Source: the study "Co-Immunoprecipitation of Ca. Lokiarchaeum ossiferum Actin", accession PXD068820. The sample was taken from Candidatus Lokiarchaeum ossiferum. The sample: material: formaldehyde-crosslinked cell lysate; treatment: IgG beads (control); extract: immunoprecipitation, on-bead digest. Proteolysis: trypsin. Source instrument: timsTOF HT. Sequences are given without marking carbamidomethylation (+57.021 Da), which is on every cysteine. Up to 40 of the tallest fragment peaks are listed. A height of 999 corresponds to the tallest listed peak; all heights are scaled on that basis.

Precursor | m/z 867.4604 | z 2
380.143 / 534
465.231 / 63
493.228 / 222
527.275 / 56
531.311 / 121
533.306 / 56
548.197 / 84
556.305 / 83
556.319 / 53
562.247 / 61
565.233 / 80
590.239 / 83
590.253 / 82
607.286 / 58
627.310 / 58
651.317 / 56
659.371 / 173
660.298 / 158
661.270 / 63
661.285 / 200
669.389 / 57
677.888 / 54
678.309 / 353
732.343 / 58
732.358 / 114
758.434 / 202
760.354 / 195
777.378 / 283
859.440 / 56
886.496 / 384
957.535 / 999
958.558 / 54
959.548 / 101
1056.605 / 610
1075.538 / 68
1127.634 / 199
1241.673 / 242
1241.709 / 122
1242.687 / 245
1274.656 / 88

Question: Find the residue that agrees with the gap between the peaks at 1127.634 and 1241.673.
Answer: The spacing of 114.039 matches asparagine (N), whose residue mass is 114.043.

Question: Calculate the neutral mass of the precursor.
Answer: 1732.906 Da; that is (m/z − 1.00728) times 2.

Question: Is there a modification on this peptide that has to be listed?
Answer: No, nothing to report.

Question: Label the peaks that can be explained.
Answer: 380.143 -> b3, 465.231 -> a4, 493.228 -> b4, 531.311 -> y5, 590.239 -> b5-NH3, 659.371 -> y6, 660.298 -> b6-H2O, 661.285 -> b6-NH3, 677.888 -> y13^2+, 678.309 -> b6, 758.434 -> y7, 760.354 -> b7-NH3, 777.378 -> b7, 886.496 -> y8, 957.535 -> y9, 1056.605 -> y10, 1075.538 -> b10, 1127.634 -> y11, 1241.673 -> y12, 1242.687 -> y12 iso1

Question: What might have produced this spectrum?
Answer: SEYINAVAQVQEAALK
Chance of being right: 99%

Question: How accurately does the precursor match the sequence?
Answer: The m/z calculates to 867.4571, so the error is +3.9 ppm.

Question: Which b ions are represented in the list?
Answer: b3, b4, b6, b7 and b10.

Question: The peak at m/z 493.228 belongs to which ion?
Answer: What appears at m/z 493.228 is b4, namely the first 4 residues (SEYI), charge 1+.